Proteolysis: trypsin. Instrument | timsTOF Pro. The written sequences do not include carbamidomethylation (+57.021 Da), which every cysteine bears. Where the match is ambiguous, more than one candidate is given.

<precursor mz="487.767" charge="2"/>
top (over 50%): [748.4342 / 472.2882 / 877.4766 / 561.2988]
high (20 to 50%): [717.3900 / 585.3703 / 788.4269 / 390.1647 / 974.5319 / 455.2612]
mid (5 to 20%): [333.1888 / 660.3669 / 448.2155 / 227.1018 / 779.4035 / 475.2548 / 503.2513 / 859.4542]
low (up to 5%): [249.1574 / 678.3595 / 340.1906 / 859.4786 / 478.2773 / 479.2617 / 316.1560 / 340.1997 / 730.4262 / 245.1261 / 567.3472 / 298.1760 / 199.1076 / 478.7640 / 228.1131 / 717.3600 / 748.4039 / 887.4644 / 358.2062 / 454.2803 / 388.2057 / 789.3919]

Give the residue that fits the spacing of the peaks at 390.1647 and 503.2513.
The two peaks differ by 113.0866; this matches leucine or isoleucine (L/I), residue mass 113.0841.

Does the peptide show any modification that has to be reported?
No, there is none to report.

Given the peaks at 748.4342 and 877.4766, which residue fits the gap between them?
The step is 129.0424; glutamate (E) has residue mass 129.0426 and matches it.

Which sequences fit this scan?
{"PEYLPLSR": "99%"}

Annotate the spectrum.
y_4+ (472.2882), y_5+ (585.3703), y_6+ (748.4342), y_7+ (877.4766), b_2+ (227.1018), b_3+ (390.1647), b_4+ (503.2513), y_2-NH3+ (245.1261), y_3-NH3+ (358.2062), y_4-H2O+ (454.2803), y_4-NH3+ (455.2612), y_6-H2O+ (730.4262), a_2+ (199.1076), a_4+ (475.2548), p-H2O++ (478.7640), p-NH3++ (479.2617), p+ (974.5319), internal PLS (298.1760)